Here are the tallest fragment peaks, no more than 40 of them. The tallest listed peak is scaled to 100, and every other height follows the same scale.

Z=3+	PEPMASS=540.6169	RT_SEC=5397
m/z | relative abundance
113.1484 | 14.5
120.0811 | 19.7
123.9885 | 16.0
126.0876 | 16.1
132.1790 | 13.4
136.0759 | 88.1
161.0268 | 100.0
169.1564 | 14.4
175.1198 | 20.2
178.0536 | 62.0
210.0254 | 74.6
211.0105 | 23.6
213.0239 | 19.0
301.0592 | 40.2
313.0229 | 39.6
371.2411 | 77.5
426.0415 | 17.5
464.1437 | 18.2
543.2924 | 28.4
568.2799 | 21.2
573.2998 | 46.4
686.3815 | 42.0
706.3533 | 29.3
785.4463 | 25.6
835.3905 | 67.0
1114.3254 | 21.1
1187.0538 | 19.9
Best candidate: RVSEAYEVLSDPVR [0.99]
Modifications: none
Chemical formula: C70H114N20O24
Matched intensity: 46%
Backbone bonds with an ion: 7 of 13
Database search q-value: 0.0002
Order not shown by the fragments: R1-A5, S10-D11, P12-V13
Identified fragments:
120.08,b2-NH3²⁺
136.08,imm. Y
175.12,y1
371.24,y3
543.29,b5
573.30,y5
686.38,y6
706.35,b6
785.45,y7
835.39,b7

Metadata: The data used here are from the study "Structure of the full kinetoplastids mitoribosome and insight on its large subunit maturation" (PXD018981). Species listed for the study: Leishmania tarentolae and Trypanosoma cruzi cruzi. The digesting enzyme was trypsin. Mass spectrometer used: Q Exactive.